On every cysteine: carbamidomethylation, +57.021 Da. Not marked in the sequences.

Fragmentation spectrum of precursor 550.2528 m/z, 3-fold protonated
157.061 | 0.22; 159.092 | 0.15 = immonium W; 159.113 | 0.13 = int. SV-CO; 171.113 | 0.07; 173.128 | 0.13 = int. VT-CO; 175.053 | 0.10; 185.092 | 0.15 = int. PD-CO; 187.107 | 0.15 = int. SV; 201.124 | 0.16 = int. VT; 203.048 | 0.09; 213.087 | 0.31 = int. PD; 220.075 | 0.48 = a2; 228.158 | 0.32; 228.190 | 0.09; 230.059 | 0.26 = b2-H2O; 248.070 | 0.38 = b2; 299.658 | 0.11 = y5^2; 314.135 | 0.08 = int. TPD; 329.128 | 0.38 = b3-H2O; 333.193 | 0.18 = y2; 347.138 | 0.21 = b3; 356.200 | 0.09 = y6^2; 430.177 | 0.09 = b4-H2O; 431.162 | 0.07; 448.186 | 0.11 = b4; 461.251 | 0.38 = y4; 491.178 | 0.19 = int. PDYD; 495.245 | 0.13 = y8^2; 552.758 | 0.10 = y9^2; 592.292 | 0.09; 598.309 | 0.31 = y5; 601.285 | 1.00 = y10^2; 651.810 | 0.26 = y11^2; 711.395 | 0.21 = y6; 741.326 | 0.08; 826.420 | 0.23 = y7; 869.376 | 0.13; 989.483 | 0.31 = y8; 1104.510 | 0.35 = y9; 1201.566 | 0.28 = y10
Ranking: {"CSVTPDYDLHGAWK": 0.99}
PTMs: only the fixed ones | Molecular formula: C73H105N19O23S | Monoisotopic mass: 1647.7351 Da | Error: +0.9 ppm | Intensity explained: 85% | Measured neutral mass: 1647.737 Da | Termini: one end was not made by the enzyme | Residues whose order the peaks leave open: C1-S2, G11-A12, W13-K14

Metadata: The sample derives from Equus caballus. Sample details: material: spermatozoa (semen pellet). Proteins were cut into peptides with trypsin. For these measurements the instrument was Q Exactive HF and fragmentation was done by HCD.